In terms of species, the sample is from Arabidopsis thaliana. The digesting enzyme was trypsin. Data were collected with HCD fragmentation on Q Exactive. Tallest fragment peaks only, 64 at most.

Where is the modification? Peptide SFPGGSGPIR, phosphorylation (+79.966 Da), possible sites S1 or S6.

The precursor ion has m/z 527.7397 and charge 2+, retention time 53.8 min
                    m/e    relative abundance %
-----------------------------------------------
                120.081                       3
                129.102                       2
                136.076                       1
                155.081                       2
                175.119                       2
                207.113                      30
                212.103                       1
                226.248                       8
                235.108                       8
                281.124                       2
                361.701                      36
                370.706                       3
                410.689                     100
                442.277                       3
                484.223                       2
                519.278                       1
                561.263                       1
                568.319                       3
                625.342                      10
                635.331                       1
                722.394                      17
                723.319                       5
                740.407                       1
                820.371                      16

The modified residue is S6: SFPGGS[Phospho]GPIR. b2 at 235.108, y8(2+) at 410.689 and y8 at 820.371: consistent with S6, not with S1.

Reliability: firm, 99%
Assignments:
immonium F: 120.081
int. PG: 155.081
y1: 175.119
a2: 207.113
int. PGG: 212.103
b2: 235.108
y8-98(2+): 361.701
y8(2+): 410.689
y4: 442.277
y9(2+): 484.223
y6-98: 568.319
y7-98: 625.342
y8-98: 722.394
y7: 723.319
y8: 820.371